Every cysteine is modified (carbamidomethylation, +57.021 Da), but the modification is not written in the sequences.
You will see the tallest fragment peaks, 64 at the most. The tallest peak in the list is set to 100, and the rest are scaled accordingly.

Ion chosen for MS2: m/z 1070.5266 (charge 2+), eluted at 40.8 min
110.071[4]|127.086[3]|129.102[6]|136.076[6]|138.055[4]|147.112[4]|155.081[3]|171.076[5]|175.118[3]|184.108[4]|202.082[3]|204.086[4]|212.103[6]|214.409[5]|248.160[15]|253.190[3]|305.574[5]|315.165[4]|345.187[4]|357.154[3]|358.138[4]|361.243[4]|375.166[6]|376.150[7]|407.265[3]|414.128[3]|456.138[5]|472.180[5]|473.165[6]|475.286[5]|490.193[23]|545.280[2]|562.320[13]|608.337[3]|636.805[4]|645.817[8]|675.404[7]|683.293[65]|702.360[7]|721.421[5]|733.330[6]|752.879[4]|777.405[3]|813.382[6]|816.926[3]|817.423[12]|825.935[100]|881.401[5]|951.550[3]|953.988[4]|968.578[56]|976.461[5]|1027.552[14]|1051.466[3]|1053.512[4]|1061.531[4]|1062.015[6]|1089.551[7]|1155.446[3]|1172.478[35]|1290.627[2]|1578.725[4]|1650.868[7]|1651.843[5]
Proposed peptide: NPYDPPGRCDPPVISNITK - confident, 99%
Chemical formula: C93H146N26O30S; Precursor error: -1.5 ppm; Cleavages seen: 11 of 18; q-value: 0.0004; Protein match: Titin (Ttn, A2ASS6); Protein positions: 21272-21290; Measured neutral mass: 2139.039 Da; Order not fixed by the main ion series: N1-P2, P6-D10, P11-V13
Fragment ions:
147.112	y_1
248.160	y_2
361.243	y_3
475.286	y_4
562.320	y_5
675.404	y_6
968.578	y_9
777.405	y_14^2+
1650.868	y_15
825.935	y_15^2+
212.103	b_2
375.166	b_3
490.193	b_4
1172.478	b_10
733.330	b_13^2+
1578.725	b_14
129.102	y_1-H2O
951.550	y_9-NH3
816.926	y_15-H2O^2+
817.423	y_15-NH3^2+
357.154	b_3-H2O
358.138	b_3-NH3
472.180	b_4-H2O
473.165	b_4-NH3
1155.446	b_10-NH3
881.401	b_16-H2O^2+
184.108	a_2
1061.531	precursor-H2O^2+
1062.015	precursor-NH3^2+
127.086	internal PG-CO
155.081	internal PG
202.082	internal SN
315.165	internal ISN
376.150	internal PYD
407.265	internal PPVI
608.337	internal PPVISN
683.293	internal PPGRCD
136.076	imm Y

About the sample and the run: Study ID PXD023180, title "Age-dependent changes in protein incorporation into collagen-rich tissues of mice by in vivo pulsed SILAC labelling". The sample comes from Mus musculus. The sample: treatment: pulsed SILAC heavy lysine diet. Proteolysis: trypsin. Fragmentation was done with HCD.